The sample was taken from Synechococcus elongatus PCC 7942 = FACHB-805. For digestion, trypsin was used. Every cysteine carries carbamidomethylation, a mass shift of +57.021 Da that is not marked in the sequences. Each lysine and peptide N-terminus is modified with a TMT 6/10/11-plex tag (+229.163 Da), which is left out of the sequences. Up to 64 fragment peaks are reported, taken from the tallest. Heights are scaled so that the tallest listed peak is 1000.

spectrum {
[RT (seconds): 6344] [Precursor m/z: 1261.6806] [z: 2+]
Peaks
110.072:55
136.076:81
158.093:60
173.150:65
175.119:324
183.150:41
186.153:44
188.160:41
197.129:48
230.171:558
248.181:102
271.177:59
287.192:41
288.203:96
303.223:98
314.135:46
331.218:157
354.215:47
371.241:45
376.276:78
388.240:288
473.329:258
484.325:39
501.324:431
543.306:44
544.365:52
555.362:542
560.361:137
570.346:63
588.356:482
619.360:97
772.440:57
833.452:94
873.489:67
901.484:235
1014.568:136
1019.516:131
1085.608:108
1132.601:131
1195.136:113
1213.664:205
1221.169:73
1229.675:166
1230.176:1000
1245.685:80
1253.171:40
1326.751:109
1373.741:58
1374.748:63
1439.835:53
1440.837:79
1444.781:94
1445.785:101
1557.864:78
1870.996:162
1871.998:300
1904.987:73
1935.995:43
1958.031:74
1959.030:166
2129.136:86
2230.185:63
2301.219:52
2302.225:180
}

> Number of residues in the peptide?
A total of 21 residues.

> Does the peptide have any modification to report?
Modified: yes (oxidation on M19).

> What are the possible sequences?
TGLSPSELAQIIGEYDALM(ox)LR, probability 99%

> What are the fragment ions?
175.119 y(1) | 288.203 y(2) | 619.360 y(5) | 331.218 b(1) | 388.240 b(2) | 501.324 b(3) | 588.356 b(4) | 772.440 b(6) | 901.484 b(7) | 1014.568 b(8) | 1085.608 b(9) | 1213.664 b(10) | 1326.751 b(11) | 1439.835 b(12) | 158.093 y(1)-NH3 | 271.177 y(2)-NH3 | 371.241 y(3)-CH4SO | 484.325 y(4)-CH4SO | 555.362 y(5)-CH4SO | 833.452 y(7)-CH4SO | 1019.516 y(9)-CH4SO | 1132.601 y(10)-CH4SO | 1245.685 y(11)-CH4SO | 1373.741 y(12)-CH4SO | 1444.781 y(13)-CH4SO | 1557.864 y(14)-CH4SO | 1870.996 y(17)-CH4SO | 1958.031 y(18)-CH4SO | 570.346 b(4)-H2O | 303.223 a(1) | 473.329 a(3) | 560.361 a(4) | 873.489 a(7) | 1229.675 p-CH4SO^2 | 1253.171 p-NH3^2 | 314.135 PSE internal | 136.076 immonium Y | 230.171 intact tag | 1374.748 y(12)-CH4SO 13C | 1440.837 b(12) 13C | 1445.785 y(13)-CH4SO 13C | 1871.998 y(17)-CH4SO 13C | 1959.030 y(18)-CH4SO 13C

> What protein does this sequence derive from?
D-3-phosphoglycerate dehydrogenase (Synpcc7942_1501, Q31N38), residues 45 to 65.

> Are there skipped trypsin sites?
There are none.

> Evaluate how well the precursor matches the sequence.
Calculation gives m/z 1261.6723, hence an error of +6.6 ppm.

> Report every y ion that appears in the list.
y1, y2 and y5.